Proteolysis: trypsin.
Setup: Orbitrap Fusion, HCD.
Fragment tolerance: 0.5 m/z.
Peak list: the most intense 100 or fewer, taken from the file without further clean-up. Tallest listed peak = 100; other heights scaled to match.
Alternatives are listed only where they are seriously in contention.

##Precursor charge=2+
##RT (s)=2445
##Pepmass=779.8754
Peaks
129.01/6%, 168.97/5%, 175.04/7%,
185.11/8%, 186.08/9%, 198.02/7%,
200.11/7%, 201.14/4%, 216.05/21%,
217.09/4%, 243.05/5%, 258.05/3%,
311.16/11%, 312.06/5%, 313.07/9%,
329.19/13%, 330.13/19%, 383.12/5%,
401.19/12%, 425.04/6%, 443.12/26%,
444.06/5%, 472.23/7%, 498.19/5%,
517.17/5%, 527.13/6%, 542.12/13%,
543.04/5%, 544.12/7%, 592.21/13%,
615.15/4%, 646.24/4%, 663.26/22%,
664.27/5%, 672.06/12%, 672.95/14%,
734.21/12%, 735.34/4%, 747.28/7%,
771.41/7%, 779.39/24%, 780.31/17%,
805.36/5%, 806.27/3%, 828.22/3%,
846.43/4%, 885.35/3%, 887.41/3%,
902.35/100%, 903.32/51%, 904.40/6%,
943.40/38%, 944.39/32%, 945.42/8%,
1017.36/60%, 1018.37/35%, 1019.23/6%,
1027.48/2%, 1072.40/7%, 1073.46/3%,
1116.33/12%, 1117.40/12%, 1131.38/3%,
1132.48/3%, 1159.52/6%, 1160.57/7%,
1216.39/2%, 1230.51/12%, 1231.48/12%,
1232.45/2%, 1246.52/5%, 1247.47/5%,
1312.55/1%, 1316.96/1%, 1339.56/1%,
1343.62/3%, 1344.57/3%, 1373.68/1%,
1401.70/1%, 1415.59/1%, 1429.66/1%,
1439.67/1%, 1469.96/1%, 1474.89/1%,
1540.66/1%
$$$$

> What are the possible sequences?
[+42.0106]-ASQNVDPAAASSATAR
Certainty: high, 99%
Other candidates: none

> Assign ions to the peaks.
175.04 y1 +R, 592.21 y6, 663.26 y7 +A, 734.21 y8 +A, 805.36 y9 +A, 902.35 y10 +P, 1017.36 y11 +D, 1116.33 y12 +V, 1230.51 y13 +N, 443.12 b4, 542.12 b5 +V, 330.13 y3-NH3, 401.19 y4-NH3, 646.24 y7-NH3, 885.35 y10-NH3, 311.16 b3-H2O, 425.04 b4-H2O, 329.19 b3 or y3-H2O, 444.06 b4 iso1, 543.04 b5 iso1, 664.27 y7 iso1, 735.34 y8 iso1, 806.27 y9 iso1, 903.32 y10 iso1, 1018.37 y11 iso1, 1231.48 y13 iso1

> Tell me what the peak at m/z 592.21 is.
The ion at m/z 592.21 is y6, corresponding to the last 6 residues (SSATAR), charge 1+.

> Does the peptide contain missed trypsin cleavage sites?
The peptide contains none.